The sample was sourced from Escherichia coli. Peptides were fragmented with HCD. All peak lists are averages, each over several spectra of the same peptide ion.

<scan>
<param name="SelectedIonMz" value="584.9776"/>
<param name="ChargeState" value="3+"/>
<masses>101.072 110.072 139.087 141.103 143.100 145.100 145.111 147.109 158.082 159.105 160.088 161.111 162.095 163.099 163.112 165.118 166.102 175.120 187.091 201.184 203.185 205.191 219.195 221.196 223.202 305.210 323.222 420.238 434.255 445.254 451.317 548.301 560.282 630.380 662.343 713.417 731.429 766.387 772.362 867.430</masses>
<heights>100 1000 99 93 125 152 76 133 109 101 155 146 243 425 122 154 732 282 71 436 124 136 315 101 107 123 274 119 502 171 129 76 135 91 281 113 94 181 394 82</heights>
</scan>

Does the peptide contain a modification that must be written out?
Yes, the peptide bears an iTRAQ 8-plex tag on the N-terminus.

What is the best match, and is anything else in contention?
[+304.2054]-EPVTIHPDDAQAR
Reliability: 99%

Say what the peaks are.
- immonium Q, 101.072
- immonium H, 110.072
- y_1, 175.120
- cleaved tag, 305.210
- b_1, 434.255
- y_4, 445.254
- y_5, 560.282
- b_3, 630.380
- b_4-H2O, 713.417
- b_4, 731.429
- y_7, 772.362